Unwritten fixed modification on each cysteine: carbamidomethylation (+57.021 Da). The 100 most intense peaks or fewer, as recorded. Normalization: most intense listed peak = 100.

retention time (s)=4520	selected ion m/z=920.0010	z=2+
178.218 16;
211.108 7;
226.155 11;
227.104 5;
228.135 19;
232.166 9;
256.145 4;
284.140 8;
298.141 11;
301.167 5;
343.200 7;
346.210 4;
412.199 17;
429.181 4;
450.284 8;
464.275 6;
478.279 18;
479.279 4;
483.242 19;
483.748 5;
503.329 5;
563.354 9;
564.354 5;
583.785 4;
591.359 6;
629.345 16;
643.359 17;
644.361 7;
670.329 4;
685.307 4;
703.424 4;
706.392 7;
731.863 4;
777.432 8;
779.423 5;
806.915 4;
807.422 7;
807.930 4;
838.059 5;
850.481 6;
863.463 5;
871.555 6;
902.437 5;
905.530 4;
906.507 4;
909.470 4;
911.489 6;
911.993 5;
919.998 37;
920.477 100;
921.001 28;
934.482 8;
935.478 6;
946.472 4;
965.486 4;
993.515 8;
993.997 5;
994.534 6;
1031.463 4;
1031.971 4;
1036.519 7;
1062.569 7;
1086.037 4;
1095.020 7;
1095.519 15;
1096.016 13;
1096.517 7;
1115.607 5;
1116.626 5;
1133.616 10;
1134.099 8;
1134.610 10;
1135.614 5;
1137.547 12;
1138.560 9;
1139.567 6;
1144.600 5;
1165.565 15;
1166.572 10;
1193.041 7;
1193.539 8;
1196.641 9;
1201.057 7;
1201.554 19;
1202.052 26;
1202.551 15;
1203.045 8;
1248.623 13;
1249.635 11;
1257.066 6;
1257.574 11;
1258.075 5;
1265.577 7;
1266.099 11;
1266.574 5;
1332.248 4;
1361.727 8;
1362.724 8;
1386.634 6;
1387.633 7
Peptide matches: unassigned
Precursor neutral mass: 1837.987 Da

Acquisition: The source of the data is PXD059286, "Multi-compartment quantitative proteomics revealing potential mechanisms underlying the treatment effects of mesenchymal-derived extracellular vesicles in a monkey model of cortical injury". Organism of origin: Macaca mulatta. Sample details: material: depleted plasma; health: cortical injury of primary motor cortex; time: 14 days after injury (before second infusion). Protein cleavage by trypsin. The instrument was Orbitrap Fusion Lumos, and the fragmentation method was HCD.